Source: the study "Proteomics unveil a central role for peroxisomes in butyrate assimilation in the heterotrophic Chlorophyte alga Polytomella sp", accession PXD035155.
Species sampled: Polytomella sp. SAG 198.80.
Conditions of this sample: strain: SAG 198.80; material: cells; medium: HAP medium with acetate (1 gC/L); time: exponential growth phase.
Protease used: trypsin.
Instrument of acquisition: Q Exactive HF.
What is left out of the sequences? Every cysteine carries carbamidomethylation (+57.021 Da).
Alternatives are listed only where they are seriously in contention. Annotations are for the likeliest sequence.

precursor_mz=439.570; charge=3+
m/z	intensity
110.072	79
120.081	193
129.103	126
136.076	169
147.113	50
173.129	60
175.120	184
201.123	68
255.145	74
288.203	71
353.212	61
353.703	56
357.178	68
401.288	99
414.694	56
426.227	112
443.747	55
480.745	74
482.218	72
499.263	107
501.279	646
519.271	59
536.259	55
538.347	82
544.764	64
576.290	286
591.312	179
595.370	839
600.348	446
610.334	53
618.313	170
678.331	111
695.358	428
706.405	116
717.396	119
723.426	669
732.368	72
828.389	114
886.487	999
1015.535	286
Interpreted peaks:
175.120,y1 +R
288.203,y2 +I
401.288,y3 +I
538.347,y4 +H
595.370,y5 +G
723.426,y6 +Q
886.487,y7 +Y
443.747,y7 2+
1015.535,y8 +E
201.123,b2 +LS
706.405,y6-NH3
353.703,y6-NH3 2+
499.263,y8-H2O 2+
173.129,a2
110.072,imm(H)
136.076,imm(Y)
Proposed sequence: LSTEYQGHIIR - 99%
Chemical formula: C58H93N17O18
Calculated monoisotopic mass: 1315.6884 Da
Backbone bonds with an ion: 9 of 10
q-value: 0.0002
Observed mass: 1315.688 Da
Stretches of unproven order: L1-S2